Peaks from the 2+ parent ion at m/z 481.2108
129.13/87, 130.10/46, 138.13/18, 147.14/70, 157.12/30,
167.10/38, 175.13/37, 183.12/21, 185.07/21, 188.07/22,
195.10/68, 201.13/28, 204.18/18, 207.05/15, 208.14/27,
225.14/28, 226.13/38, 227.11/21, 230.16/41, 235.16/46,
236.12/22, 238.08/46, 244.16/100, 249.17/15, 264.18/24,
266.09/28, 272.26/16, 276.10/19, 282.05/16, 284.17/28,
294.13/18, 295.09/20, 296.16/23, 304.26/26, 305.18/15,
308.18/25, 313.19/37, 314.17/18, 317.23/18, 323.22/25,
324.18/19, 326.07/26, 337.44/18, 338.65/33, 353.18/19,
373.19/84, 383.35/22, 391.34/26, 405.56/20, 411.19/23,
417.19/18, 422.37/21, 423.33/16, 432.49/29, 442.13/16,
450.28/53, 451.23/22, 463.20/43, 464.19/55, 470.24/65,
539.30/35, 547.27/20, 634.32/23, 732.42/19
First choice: TQSPHS[Phospho]PK (99%)
Mods: phosphorylation on S6
Source protein: Rho GTPase-activating protein 21 (Arhgap21, Q6DFV3)
Protein's organism: Mus musculus
Residues whose order the peaks leave open: T1-Q2, P4-H5
Ions assigned: 129.13 -> y1-H2O, 147.14 -> y1, 230.16 -> b2, 244.16 -> y2, 313.19 -> y3-H3PO4, 317.23 -> b3, 323.22 -> y5++, 411.19 -> y3, 432.49 -> parent-H3PO4++, 450.28 -> y4-H3PO4, 547.27 -> y5-H3PO4, 634.32 -> y6-H3PO4, 732.42 -> y6

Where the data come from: Sampled organism(s): Mus musculus. Instrument used: Orbitrap Fusion Lumos. Fragment masses are of low resolution, good to about 0.5 m/z.